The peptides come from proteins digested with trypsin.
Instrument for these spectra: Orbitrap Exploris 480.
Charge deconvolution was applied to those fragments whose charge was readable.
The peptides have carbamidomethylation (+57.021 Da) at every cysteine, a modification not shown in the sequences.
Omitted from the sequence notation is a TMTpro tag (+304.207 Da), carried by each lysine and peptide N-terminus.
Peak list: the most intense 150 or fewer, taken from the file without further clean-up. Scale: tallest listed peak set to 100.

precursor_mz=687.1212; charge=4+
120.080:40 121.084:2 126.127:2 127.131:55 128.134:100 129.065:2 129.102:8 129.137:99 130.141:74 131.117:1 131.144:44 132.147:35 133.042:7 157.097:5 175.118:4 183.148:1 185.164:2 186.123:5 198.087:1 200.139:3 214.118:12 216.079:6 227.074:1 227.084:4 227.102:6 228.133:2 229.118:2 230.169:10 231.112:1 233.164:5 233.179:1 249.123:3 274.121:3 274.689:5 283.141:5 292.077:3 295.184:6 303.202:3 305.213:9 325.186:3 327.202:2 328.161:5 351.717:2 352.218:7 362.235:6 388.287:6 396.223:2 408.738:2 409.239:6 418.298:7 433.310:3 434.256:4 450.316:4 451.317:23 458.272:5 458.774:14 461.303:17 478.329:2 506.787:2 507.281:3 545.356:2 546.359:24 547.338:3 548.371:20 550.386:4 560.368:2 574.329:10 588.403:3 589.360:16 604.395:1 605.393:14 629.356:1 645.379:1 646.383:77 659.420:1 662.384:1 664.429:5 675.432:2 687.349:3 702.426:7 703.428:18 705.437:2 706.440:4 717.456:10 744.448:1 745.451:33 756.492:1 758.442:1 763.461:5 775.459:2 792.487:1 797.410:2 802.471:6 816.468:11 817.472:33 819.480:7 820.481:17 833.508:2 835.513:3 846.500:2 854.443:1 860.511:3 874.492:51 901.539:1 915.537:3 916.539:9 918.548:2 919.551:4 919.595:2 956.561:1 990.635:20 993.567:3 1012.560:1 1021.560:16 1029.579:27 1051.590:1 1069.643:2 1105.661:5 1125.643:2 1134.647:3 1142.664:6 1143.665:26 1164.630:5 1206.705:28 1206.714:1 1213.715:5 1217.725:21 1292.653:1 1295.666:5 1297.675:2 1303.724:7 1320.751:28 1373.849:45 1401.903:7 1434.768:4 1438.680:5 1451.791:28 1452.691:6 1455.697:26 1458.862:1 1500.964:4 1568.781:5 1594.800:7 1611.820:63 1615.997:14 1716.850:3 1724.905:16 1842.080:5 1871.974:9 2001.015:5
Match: GVQGVEFICMNTDAQALKR
Confidence in the match: 0.99
Modifications: only the fixed ones
Elemental formula: C106[13C]14H199N29[15N]4O35S2
Theoretical neutral mass: 2744.4599 Da
Precursor error: -1.5 ppm
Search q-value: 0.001
Residues whose order the peaks leave open: Q15-K18
What each peak is: 175.118 y1, 919.595 y5, 990.635 y6, 1105.661 y7, 1206.705 y8, 1320.751 y9, 1451.791 y10, 1611.820 y11, 1724.905 y12, 1871.974 y13, 2001.015 y14, 362.235 b1, 461.303 b2, 589.360 b3, 646.383 b4, 745.451 b5, 874.492 b6, 1021.560 b7, 1134.647 b8, 1303.724 y9-NH3, 1434.768 y10-NH3, 1594.800 y11-NH3, 797.410 y11-H2O^2, 854.443 y12-NH3^2, 629.356 b4-NH3, 433.310 a2, 717.456 a5, 846.500 a6, 993.567 a7, 129.102 internal GV-CO, 157.097 internal GV, 200.139 internal VQ-CO, 228.133 internal VQ, 229.118 internal VE, 274.121 internal IC, 292.077 internal CM, 120.080 immonium F, 133.042 immonium C(cam), 305.213 cleaved tag, 126.127 reporter ion, 127.131 reporter ion, 128.134 reporter ion, 129.137 reporter ion, 130.141 reporter ion, 131.144 reporter ion, 132.147 reporter ion, 121.084 immonium F isotope